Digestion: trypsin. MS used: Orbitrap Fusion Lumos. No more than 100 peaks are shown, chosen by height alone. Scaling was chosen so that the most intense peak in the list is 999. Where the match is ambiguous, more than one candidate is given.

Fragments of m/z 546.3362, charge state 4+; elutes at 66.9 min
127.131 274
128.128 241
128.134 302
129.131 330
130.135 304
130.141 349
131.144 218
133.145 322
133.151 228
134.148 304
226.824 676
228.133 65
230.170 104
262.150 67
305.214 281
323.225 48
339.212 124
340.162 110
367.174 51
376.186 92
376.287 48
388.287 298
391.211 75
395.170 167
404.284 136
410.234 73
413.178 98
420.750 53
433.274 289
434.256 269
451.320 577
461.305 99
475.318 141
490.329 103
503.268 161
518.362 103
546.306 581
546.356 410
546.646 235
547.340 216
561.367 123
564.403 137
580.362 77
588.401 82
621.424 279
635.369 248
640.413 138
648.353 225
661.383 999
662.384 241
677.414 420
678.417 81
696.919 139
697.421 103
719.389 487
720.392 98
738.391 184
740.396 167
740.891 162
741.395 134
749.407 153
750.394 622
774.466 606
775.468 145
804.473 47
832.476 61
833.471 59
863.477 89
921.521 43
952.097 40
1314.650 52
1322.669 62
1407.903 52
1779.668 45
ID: (+304.21)-VN(+0.98)EALAGK(+304.21)LPEK(+304.21), probability 95%
Molecular formula: C80[13C]21H171N17[15N]6O28 | Theoretical neutral mass: 2181.3191 Da | Intensity explained: 40% | Cleavages seen: 9 of 11 | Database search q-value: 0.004 | Protein match: Protein translocase subunit SecD (secD, Q6MKZ2) | Location: 243-254 | Protein's organism: Bdellovibrio bacteriovorus | Residues whose order the peaks leave open: N2-E3, G7-K8
Fragment annotation: 451.32 y1, 580.36 y2, 677.41 y3, 339.21 y3++, 640.41 y6++, 404.28 b1, 648.35 b3, 719.39 b4, 832.48 b5, 696.92 b8++, 376.29 a1, 804.47 a5, 561.37 AGK(+304.21) internal, 305.21 cleaved tag, 127.13 tag reporter, 128.13 tag reporter, 128.13 tag reporter, 129.13 tag reporter, 130.14 tag reporter, 130.14 tag reporter, 131.14 tag reporter, 133.15 tag reporter, 133.15 tag reporter, 134.15 tag reporter, 678.42 y3 13C, 697.42 b8++ 13C, 720.39 b4 13C